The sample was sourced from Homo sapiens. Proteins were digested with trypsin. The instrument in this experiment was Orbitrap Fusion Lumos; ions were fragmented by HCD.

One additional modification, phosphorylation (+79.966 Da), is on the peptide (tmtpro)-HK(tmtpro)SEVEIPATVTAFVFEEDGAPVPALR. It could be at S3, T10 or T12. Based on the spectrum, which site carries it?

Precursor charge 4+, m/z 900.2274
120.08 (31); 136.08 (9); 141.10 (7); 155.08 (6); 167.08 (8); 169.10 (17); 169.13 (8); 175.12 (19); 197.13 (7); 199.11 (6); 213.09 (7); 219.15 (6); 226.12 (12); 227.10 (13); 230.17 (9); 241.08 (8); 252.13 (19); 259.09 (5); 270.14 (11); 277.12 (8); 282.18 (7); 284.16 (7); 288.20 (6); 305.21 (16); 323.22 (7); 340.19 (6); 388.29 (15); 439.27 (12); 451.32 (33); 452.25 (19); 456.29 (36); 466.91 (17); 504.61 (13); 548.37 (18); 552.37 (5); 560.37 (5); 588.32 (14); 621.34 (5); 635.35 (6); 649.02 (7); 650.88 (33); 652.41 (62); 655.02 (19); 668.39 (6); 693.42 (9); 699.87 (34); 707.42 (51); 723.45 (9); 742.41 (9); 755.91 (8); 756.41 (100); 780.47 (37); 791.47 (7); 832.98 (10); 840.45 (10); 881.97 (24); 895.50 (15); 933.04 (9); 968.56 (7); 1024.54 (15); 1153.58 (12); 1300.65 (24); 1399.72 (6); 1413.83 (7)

The site is S3, and the peptide is written (tmtpro)-HK(tmtpro)S(ph)EVEIPATVTAFVFEEDGAPVPALR. Checked against b6^3 at 466.91, b6^2 at 699.87 and b7^2 at 756.41: S3 fits, no fit for T10. Looking at b6^3 at 466.91, b6^2 at 699.87 and b7^2 at 756.41, the match is with S3, not with T12.

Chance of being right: 99%
Interpreted peaks:
- 175.12: y1
- 288.20: y2
- 456.29: y4
- 652.41: y6
- 723.45: y7
- 780.47: y8
- 895.50: y9
- 1024.54: y10
- 1153.58: y11
- 1300.65: y12
- 1399.72: y13
- 635.35: b5^2
- 699.87: b6^2
- 466.91: b6^3
- 756.41: b7^2
- 504.61: b7^3
- 840.45: b9^2
- 439.27: y4-NH3
- 650.88: b6-H3PO4^2
- 1413.83: b7-H3PO4
- 707.42: b7-H3PO4^2
- 791.47: b9-H3PO4^2
- 881.97: b10-H2O^2
- 141.10: int(PA-CO)
- 169.10: int(PA)
- 169.13: int(PV-CO)
- 197.13: int(PV)
- 226.12: int(GAP)
- 241.08: int(EE-H2O)
- 252.13: int(PAT-H2O)
- 259.09: int(EE)
- 270.14: int(PAT)
- 277.12: int(FE)
- 282.18: int(IPA)
- 340.19: int(EIP)
- 120.08: immonium F
- 305.21: tag ion